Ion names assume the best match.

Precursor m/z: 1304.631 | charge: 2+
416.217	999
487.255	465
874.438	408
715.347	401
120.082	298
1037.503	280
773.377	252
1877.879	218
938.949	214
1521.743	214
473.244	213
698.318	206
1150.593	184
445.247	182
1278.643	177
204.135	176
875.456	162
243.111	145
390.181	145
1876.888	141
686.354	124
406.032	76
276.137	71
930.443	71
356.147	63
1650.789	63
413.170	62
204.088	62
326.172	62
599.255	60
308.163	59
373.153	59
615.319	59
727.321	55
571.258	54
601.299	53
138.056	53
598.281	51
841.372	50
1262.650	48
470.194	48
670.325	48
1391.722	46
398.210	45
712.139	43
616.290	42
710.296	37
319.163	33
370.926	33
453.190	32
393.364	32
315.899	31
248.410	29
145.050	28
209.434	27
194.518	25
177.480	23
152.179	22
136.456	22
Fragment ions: 204.135 [y2 +GK]; 319.163 [y3 +D]; 416.217 [y4 +P]; 487.255 [y5 +A]; 615.319 [y6 +Q]; 686.354 [y7 +A]; 773.377 [y8 +S]; 874.438 [y9 +T]; 1037.503 [y10 +Y]; 1150.593 [y11 +L]; 1278.643 [y12 +Q]; 1521.743 [y14 +GW]; 1650.789 [y15 +E]; 1876.888 [y17 +PE]; 938.949 [y17^2]; 398.210 [y4-H2O]; 598.281 [y6-NH3]; 930.443 [y17-NH3^2]; 326.172 [b3-NH3]; 473.244 [b4-NH3]; 601.299 [b5-NH3]; 715.347 [b6-NH3]; 243.111 [internal QN]; 276.137 [internal FQ]; 356.147 [internal PEE]; 373.153 [internal EGW]; 390.181 [internal FQN]; 413.170 [internal PEEG]; 470.194 [internal NPEE]; 599.255 [internal PEEGW]; 120.082 [imm(F)]; 1877.879 [y17 13C]
Best match: QTLFQNPEEGWQLYTSAQAPDGK (prob. 99%)
Molecular formula: C116H170N30O39
Matched intensity: 79%
Residues whose order the peaks leave open: Q1-N6, P7-E8, G10-W11, G22-K23

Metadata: The sample comes from Homo sapiens. Frag. method: HCD.